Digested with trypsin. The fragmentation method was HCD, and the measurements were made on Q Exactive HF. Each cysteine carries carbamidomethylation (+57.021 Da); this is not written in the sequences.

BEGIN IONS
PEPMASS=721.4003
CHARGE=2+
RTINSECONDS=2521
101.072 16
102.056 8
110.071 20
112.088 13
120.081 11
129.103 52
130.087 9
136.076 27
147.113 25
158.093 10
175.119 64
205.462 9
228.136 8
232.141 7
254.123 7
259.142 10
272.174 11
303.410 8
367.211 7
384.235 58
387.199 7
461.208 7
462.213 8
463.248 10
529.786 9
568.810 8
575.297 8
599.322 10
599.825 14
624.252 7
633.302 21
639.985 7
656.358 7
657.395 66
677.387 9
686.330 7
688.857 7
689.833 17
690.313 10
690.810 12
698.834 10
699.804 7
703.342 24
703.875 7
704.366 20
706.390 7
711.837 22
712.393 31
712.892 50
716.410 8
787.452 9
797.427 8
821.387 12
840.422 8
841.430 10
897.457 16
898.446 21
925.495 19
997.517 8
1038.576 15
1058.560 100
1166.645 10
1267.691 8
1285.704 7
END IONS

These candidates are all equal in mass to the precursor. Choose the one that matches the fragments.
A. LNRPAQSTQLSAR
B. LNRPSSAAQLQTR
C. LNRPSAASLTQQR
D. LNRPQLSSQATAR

Candidate B.

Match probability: 99%
Fragment matches: 175.119 is y1, 716.410 is y6, 787.452 is y7, 1058.560 is y10, 529.786 is y10^2, 228.136 is b2, 384.235 is b3, 797.427 is b8, 925.495 is b9, 463.248 is b9^2, 1038.576 is b10, 1166.645 is b11, 1267.691 is b12, 158.093 is y1-NH3, 259.142 is y2-NH3, 387.199 is y3-NH3, 599.322 is y11-NH3^2, 656.358 is y12-NH3^2, 367.211 is b3-NH3, 575.297 is b11-NH3^2, 712.393 is prec-H2O^2, 712.892 is prec-NH3^2, 101.072 is immonium Q, 112.088 is immonium R-NH3, 599.825 is y11-NH3^2 13C